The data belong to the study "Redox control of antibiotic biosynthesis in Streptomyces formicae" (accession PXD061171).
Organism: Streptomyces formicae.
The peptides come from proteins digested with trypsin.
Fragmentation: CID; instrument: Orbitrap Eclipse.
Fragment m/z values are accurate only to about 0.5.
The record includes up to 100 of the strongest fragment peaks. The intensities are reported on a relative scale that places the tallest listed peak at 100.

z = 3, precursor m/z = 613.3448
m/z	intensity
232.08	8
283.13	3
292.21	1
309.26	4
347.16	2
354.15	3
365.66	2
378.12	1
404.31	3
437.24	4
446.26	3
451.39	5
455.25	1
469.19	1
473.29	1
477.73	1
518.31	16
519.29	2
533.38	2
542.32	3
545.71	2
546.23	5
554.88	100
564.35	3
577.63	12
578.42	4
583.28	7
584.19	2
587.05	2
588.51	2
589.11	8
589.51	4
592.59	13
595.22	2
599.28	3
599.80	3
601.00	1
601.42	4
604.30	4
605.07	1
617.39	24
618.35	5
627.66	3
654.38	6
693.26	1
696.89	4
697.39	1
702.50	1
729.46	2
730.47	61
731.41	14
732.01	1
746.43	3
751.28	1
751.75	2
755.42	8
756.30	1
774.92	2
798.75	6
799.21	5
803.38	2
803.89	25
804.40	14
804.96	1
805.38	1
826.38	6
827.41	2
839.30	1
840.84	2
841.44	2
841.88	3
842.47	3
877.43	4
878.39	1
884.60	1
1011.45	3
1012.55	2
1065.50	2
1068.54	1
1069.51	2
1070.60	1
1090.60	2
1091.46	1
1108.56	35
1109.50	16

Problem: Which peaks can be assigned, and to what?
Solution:
  232.08 y2 +GR
  347.16 y3 +D
  446.26 y4 +V
  583.28 y5 +H
  654.38 y6 +A
  755.42 y7 +T
  826.38 y8 +A
  1011.45 y10 +GQ
  1108.56 y11 +P
  554.88 y11++
  404.31 b1 +(+304.21)-V
  518.31 b2 +N
  617.39 b3 +V
  730.47 b4 +I
  542.32 b8++
  592.59 b9++ +T
  696.89 b11++ +AH
  746.43 b12++ +V
  803.89 b13++ +D
  519.29 b2 13C
  584.19 y5 13C
  618.35 b3 13C
  731.41 b4 13C
  756.30 y7 13C
  1109.50 y11 13C

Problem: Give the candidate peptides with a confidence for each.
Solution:
1) (+304.21)-VNVIPGQATAHVDGR (confidence 99%)

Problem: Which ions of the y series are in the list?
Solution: y2, y3, y4, y5, y6, y7, y8, y10 and y11.